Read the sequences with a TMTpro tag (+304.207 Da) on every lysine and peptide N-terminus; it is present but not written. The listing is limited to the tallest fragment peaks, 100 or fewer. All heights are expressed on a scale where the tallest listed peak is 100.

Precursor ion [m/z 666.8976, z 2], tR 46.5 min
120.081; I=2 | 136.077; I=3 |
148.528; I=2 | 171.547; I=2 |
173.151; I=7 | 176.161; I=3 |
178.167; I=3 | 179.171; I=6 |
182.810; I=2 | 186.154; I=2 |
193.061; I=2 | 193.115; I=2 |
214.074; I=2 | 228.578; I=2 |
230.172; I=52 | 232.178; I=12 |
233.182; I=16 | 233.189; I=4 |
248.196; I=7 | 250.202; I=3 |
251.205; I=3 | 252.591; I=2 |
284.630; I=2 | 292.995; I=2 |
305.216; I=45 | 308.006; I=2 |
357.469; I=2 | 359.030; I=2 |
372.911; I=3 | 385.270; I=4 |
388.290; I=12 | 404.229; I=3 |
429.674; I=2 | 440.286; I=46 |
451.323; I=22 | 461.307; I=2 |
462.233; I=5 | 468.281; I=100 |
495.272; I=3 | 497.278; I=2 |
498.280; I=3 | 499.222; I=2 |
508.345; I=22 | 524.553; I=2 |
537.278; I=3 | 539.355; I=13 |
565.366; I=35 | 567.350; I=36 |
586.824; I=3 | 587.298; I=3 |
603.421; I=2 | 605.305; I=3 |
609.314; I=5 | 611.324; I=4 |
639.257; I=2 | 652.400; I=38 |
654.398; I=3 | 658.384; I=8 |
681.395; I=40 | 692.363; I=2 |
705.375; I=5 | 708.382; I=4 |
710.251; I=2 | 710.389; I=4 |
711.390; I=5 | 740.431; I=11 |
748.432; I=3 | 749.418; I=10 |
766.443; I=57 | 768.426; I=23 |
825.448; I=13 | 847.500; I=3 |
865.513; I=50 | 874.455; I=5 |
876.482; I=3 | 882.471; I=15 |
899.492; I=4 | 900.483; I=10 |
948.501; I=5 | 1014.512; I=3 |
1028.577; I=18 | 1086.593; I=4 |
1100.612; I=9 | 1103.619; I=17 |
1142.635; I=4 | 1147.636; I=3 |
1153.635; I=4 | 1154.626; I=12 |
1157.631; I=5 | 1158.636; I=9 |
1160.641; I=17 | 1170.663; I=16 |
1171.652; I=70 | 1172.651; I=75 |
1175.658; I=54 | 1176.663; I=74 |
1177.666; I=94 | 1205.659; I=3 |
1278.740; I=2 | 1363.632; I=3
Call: YVNSGGK
ID confidence: confident
Modified residues: only the fixed ones | Calculated mass: 1331.7694 Da | Share of listed intensity explained: 44% | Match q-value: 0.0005 | Source protein: Zinc finger ZZ-type and EF-hand domain-containing protein 1 (Zzef1, Q5SSH7) | Location: 1358-1364 | Measured neutral mass: 1331.781 Da
Ions assigned: y1 = 451.323, y2 = 508.345, y3 = 565.366, y4 = 652.400, y5 = 766.443, y6 = 865.513, b1 = 468.281, b2 = 567.350, b3 = 681.395, b4 = 768.426, b5 = 825.448, b6 = 882.471, y5-H2O = 748.432, y5-NH3 = 749.418, y6-H2O = 847.500, a1 = 440.286, a2 = 539.355, a4 = 740.431, p-NH3 2+ = 658.384, imm Y = 136.077, whole tag = 305.216

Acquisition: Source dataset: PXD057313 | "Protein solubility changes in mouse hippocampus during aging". Taxon: Mus musculus. Hippocampal tissue fractions run on short gels, in-gel trypsin digestion, TMT18-plex labelling, pooled, basic pH RP fractionation, nano C18 90 min gradient LC-MS/MS on Orbitrap Exploris 480, data-dependent HCD. Conditions of this sample: run type: fraction series; material: hippocampus; fraction: 6. Digested with trypsin. Instrument: Orbitrap Exploris 480, HCD.